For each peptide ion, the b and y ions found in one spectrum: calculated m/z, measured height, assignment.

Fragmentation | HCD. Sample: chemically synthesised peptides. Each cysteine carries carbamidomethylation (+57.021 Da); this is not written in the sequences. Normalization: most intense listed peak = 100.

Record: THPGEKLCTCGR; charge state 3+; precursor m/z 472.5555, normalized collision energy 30
175.119 5 y_1
239.114 44 b_2
447.718 4 y_7++
493.219 5 y_4
512.239 5 y_8++
540.750 10 y_9++
589.276 100 y_10++
653.249 12 y_5
766.333 12 y_6
1080.492 5 y_9

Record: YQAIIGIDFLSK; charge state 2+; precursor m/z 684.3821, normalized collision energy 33
147.113 11 y_1
234.145 13 y_2
292.129 100 b_2
347.229 9 y_3
363.166 83 b_3
476.250 13 b_4
494.297 18 y_4
609.324 15 y_5
722.408 7 y_6
779.430 54 y_7
892.514 57 y_8
1005.598 23 y_9
1076.635 52 y_10

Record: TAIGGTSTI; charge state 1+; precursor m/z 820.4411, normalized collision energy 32
132.102 8 y_1
173.092 100 b_2
233.150 71 y_2
286.176 37 b_3
320.182 27 y_3
343.198 25 b_4
400.219 28 b_5
421.229 6 y_4
478.251 6 y_5
501.267 28 b_6
535.272 33 y_6
588.299 9 b_7
648.356 43 y_7
689.346 5 b_8
719.393 2 y_8

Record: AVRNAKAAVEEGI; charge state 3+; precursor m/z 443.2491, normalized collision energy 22
132.102 41 y_1
171.113 8 b_2
189.123 48 y_2
318.166 4 y_3
320.698 1 b_6++
327.214 2 b_3
356.217 1 b_7++
391.735 5 b_8++
441.269 22 b_9++
505.791 46 b_10++
512.294 10 b_5
570.312 52 b_11++
598.823 100 b_12++
640.389 4 b_6
711.426 3 b_7
782.463 2 b_8
881.532 2 b_9

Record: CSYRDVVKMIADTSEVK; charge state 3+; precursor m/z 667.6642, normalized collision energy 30
147.113 37 y_1
246.181 12 y_2
497.250 8 y_9++
563.304 12 y_5
570.270 50 b_9++
662.331 27 b_11++
678.330 29 y_6
749.368 64 y_7
781.330 35 b_6
862.452 65 y_8
880.398 100 b_7
927.940 8 b_16++
993.492 55 y_9
1008.493 25 b_8

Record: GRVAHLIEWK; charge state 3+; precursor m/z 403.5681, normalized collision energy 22
147.113 12 y_1
214.130 1 b_2
261.151 82 b_5++
288.163 4 y_4++
313.198 1 b_3
317.693 65 b_6++
333.192 65 y_2
344.705 17 y_5++
374.235 25 b_7++
384.235 14 b_4
413.235 5 y_6++
438.756 100 b_8++
462.235 22 y_3
498.287 3 y_8++
521.294 79 b_5
531.796 12 b_9++
575.319 59 y_4
634.378 11 b_6
688.403 33 y_5
747.462 4 b_7
876.505 8 b_8

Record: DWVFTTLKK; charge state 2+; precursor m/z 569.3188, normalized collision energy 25
147.113 8 y_1
275.208 5 y_2
302.114 100 b_2
369.231 1 y_6++
388.292 2 y_3
401.182 26 b_3
418.766 9 y_7++
489.340 6 y_4
511.805 24 y_8++
548.250 3 b_4
590.387 22 y_5
649.298 1 b_5
737.456 87 y_6
750.346 1 b_6
836.524 81 y_7
863.430 1 b_7

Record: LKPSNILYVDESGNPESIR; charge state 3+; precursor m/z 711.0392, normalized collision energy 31
175.119 18 y_1
242.186 21 b_2
288.203 5 y_2
301.169 38 y_5++
327.203 3 b_6++
358.190 3 y_6++
375.235 20 y_3
430.217 2 y_8++
504.278 11 y_4
540.314 4 b_5
552.252 2 y_10++
572.324 3 b_10++
601.330 100 y_5
653.398 18 b_6
715.373 20 y_6
766.482 27 b_7
772.395 48 y_7
859.427 47 y_8
929.545 22 b_8
988.469 22 y_9
1009.513 6 y_18++
1028.614 10 b_9
1103.496 40 y_10
1143.641 9 b_10
1202.565 11 y_11
1272.683 3 b_11
1365.628 4 y_12

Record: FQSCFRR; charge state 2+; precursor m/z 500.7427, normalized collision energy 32
175.119 100 y_1
276.134 73 b_2
319.663 8 y_4++
363.179 26 y_5++
427.208 50 y_6++
638.319 4 y_4
725.351 43 y_5
826.366 37 b_6

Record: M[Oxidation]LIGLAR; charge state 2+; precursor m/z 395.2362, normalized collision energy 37
175.119 57 y_1
246.156 17 y_2
261.127 12 b_2
359.240 9 y_3
374.211 6 b_3
416.262 100 y_4
529.346 82 y_5
642.430 15 y_6

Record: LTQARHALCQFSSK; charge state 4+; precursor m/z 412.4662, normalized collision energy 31
147.113 63 y_1
215.139 12 b_2
234.145 47 y_2
234.626 3 y_4++
321.177 100 y_3
354.201 27 b_6++
389.720 70 b_7++
446.262 42 b_8++
468.245 47 y_4
478.242 13 y_12+++
511.925 5 y_13+++
526.277 33 b_9++
570.336 4 b_5
590.306 14 b_10++
596.304 6 y_5
652.830 15 y_11++
707.395 10 b_6
756.334 13 y_6
778.432 28 b_7
869.419 5 y_7
891.516 17 b_8

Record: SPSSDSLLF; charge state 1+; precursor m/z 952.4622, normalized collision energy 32
166.086 2 y_1
185.092 54 b_2
272.124 36 b_3
279.170 12 y_2
359.156 11 b_4
392.254 1 y_3
474.183 100 b_5
561.215 63 b_6
674.299 49 b_7
787.383 16 b_8
865.430 2 y_8

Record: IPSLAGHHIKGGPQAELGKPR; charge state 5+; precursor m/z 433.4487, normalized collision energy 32
136.589 2 y_2++
175.119 19 y_1
211.144 7 b_2
229.148 4 y_4++
272.172 52 y_2
285.690 19 y_5++
298.176 6 b_3
332.526 4 y_9+++
370.540 3 y_11+++
385.730 7 y_7++
400.267 8 y_3
407.222 16 b_8++
450.933 3 y_13+++
457.288 100 y_4
496.620 13 y_14+++
498.285 13 y_9++
526.796 4 y_10++
542.306 13 y_15+++
555.307 19 y_11++
561.313 14 y_16+++
570.372 58 y_5
584.833 5 b_12++
584.992 45 y_17+++
619.354 27 y_12++
622.687 9 y_18+++
651.697 33 y_19+++
675.896 17 y_13++
676.378 18 b_7
699.415 34 y_6
744.426 22 y_14++
770.452 35 y_7
813.437 6 b_8
876.984 4 y_17++
1109.606 6 y_11